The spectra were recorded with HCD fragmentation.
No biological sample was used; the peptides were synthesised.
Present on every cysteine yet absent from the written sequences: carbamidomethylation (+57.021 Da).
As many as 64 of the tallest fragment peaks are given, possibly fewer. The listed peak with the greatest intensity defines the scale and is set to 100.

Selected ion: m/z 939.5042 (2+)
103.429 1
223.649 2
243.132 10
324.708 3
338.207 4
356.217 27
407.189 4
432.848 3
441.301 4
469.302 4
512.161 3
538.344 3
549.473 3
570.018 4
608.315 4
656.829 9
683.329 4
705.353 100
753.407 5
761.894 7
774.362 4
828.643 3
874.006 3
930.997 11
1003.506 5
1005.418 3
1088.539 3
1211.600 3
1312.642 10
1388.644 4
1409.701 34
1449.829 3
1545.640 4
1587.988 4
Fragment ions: 774.362 -> y7 | 1003.506 -> y9 | 1312.642 -> y12 | 656.829 -> y12++ | 1409.701 -> y13 | 705.353 -> y13++ | 761.894 -> y14++ | 243.132 -> b2 | 356.217 -> b3 | 469.302 -> b4 | 338.207 -> b3-H2O | 930.997 -> parent-NH3++ | 407.189 -> int. PPPD
Call: ELLLPPPDTKPGQTESR
Probability: 90%
Mods: none
Chemical formula: C82H136N22O28
Calculated monoisotopic mass: 1876.9894 Da
Error: +2.3 ppm
Bond coverage: 6 of 16
Order taken from the database: E1-L2, P6-D8, T9-K10, P11-R17